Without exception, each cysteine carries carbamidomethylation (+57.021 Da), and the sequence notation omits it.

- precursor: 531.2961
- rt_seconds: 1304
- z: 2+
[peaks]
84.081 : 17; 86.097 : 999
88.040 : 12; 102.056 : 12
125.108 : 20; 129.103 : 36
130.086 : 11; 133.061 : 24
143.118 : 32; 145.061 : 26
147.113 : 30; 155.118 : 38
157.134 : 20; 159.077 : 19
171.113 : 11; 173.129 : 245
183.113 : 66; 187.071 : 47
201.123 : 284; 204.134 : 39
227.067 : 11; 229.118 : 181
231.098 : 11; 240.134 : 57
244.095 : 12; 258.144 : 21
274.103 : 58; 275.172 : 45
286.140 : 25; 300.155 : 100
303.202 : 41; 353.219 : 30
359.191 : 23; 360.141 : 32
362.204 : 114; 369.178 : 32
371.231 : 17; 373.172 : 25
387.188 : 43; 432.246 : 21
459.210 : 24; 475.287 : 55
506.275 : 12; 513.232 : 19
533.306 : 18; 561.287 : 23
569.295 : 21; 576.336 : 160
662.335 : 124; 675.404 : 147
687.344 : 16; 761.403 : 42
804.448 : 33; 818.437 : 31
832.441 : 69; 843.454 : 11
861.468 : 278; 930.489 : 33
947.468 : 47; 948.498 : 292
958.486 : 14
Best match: LSGEVTISGAK, probability 0.99
Molecular formula: C45H80N12O17; Monoisotopic mass: 1060.5764 Da; Mass error: +1.1 ppm; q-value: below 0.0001; Protein: UDP-N-acetylglucosamine 1-carboxyvinyltransferase (murA, Q7N068); Neutral mass: 1060.578 Da; Residues the ladder does not order: G9-A10
Fragment annotation: imm(K-NH3) at 84.08, imm(L/I) at 86.10, imm(E) at 102.06, y1-H2O+ at 129.10, y1-NH3+ at 130.09, int SG at 145.06, y1+ at 147.11, int GE-CO at 159.08, a2+ at 173.13, b2-H2O+ at 183.11, int GE at 187.07, b2+ at 201.12, b3-H2O+ at 240.13, b3+ at 258.14, int SGE at 274.10, y3+ at 275.17, int GEV at 286.14, a4+ at 359.19, y4+ at 362.20, b4-H2O+ at 369.18, int SGEV at 373.17, b4+ at 387.19, y5+ at 475.29, b6-H2O+ at 569.30, y6+ at 576.34, y7+ at 675.40, y8+ at 804.45, y9-H2O+ at 843.45, y9+ at 861.47, y10-H2O+ at 930.49, y10+ at 948.50
Likely also present: LDAVTEEVGK (2+), giving y2+ at 204.13, b2+ at 229.12, b3+ at 300.16, y3+ at 303.20, y4+ at 432.25, y5+ at 561.29, y6+ at 662.34, y7+ at 761.40, y8+ at 832.44, y9+ at 947.47

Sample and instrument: The sample originates from Photorhabdus laumondii. Digestion protease: trypsin. MS used: Q Exactive.